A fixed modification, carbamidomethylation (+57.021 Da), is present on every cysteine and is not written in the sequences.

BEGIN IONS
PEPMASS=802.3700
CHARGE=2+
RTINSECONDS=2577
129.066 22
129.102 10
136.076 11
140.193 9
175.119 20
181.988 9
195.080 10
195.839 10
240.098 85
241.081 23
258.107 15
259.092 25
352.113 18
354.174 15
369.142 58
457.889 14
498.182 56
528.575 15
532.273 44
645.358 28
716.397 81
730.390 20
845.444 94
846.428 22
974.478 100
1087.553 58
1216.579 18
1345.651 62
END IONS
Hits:
1) EQEELEEALEVER with an M+1 precursor - 90%
Modified residues: none
Formula: C66H107N17O29
Monoisotopic mass: 1601.7421 Da
Protein: CDK-activating kinase assembly factor MAT1 (MNAT1, P51948)
Position in protein: 143-155
Measured neutral mass: 1602.725 Da (M+1 peak)
Fragment assignments: 175.119 y1 | 240.098 b2-H2O | 241.081 b2-NH3 | 258.107 b2 | 259.092 internal EE | 369.142 b3-H2O | 498.182 b4-H2O | 532.273 y4 | 645.358 y5 | 716.397 y6 | 845.444 y7 | 974.478 y8 | 1087.553 y9 | 1345.651 y11

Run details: The sample was obtained from Homo sapiens. Digestion enzyme: trypsin. Precursors were fragmented using HCD.